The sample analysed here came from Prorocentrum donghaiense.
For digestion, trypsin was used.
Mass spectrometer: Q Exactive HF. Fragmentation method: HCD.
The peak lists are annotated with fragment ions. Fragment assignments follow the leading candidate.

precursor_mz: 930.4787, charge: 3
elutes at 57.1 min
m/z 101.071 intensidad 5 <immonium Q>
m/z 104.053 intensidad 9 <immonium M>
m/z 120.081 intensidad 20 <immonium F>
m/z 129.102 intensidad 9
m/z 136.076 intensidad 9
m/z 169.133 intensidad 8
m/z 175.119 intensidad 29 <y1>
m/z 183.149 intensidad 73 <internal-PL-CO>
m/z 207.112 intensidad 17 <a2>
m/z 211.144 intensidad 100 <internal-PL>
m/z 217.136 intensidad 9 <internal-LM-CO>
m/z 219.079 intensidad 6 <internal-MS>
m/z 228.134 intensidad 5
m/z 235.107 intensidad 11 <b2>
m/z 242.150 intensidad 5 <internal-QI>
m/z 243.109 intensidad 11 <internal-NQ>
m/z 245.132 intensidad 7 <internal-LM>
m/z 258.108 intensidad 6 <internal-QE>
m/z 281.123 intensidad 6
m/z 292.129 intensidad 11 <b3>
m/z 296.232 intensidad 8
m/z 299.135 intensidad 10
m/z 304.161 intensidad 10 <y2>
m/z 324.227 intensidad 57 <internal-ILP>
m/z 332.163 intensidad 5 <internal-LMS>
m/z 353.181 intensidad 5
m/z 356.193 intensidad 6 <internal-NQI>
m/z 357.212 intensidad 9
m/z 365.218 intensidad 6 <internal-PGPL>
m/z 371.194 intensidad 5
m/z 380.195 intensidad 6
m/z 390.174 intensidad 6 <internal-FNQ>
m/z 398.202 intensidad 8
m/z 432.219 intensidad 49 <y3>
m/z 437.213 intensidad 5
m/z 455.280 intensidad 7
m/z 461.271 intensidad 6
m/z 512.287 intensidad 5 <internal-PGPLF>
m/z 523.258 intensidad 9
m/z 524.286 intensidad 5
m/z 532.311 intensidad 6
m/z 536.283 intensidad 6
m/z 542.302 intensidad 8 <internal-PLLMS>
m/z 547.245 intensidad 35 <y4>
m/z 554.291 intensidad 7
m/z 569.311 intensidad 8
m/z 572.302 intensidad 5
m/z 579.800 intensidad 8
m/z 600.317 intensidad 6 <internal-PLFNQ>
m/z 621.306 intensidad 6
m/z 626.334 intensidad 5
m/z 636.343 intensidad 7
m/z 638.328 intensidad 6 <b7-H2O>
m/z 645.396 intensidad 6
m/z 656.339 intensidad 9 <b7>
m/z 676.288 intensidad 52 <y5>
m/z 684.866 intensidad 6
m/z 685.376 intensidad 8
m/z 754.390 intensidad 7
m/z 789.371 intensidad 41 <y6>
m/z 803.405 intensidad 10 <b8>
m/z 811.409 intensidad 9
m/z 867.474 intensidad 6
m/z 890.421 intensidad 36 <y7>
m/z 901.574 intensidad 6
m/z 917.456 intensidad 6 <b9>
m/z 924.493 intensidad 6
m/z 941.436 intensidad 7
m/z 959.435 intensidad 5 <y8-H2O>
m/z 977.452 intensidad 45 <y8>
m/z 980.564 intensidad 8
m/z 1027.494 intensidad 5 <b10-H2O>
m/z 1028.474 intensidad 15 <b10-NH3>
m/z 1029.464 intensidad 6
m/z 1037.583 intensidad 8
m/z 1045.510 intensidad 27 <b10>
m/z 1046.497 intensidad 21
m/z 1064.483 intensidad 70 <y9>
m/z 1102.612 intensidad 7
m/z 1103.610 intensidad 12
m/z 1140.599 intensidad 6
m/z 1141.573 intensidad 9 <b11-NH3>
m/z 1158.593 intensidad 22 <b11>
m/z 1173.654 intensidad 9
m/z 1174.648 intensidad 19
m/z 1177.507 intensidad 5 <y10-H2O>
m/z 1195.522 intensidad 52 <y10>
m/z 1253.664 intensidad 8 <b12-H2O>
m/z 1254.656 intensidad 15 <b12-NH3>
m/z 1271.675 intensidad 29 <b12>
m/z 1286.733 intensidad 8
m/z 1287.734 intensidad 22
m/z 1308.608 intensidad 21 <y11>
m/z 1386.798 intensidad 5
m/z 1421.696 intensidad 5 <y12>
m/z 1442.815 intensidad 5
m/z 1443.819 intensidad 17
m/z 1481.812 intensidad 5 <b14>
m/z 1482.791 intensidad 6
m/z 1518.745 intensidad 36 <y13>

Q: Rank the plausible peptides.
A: SFGPGPLFNQILPLLMSSTLEDQER (99%)

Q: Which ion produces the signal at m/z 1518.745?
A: m/z 1518.745 is y13: the last 13 residues (PLLMSSTLEDQER), charge 1+.

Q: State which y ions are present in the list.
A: y1, y2, y3, y4, y5, y6, y7, y8, y9, y10, y11, y12 and y13.